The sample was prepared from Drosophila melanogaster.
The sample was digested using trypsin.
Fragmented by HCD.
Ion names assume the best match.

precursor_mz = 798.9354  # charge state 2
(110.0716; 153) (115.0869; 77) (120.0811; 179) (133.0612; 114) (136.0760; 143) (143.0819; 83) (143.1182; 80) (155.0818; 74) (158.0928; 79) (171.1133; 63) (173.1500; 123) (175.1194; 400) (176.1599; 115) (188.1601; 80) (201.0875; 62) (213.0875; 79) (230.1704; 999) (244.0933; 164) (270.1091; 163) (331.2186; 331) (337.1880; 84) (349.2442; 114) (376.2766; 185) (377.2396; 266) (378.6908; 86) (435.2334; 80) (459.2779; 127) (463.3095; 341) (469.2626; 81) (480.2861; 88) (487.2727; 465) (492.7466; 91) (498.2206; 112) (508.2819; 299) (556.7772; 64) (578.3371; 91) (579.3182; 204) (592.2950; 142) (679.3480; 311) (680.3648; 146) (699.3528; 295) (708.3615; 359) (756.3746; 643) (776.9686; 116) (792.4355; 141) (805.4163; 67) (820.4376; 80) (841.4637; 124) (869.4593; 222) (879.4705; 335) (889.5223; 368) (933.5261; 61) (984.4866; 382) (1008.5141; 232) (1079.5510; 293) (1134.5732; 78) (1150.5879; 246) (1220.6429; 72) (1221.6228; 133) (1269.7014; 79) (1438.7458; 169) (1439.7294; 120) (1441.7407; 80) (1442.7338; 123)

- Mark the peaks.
  376.2766 (y1 +K[TMT6plex]), 463.3095 (y2 +S), 578.3371 (y3 +D), 889.5223 (y6 +PIT), 1220.6429 (y9 +MAE), 377.2396 (b1 +[TMT6plex]-F), 508.2819 (b2 +M), 579.3182 (b3 +A), 708.3615 (b4 +E), 805.4163 (b5 +P), 1134.5732 (b8 +ITD), 349.2442 (a1), 480.2861 (a2), 680.3648 (a4), 120.0811 (immonium F), 230.1704 (whole tag)

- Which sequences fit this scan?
  1) [TMT6plex]-FMAEPITDSK[TMT6plex]: 99%

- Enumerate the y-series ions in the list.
  y1, y2, y3, y6 and y9.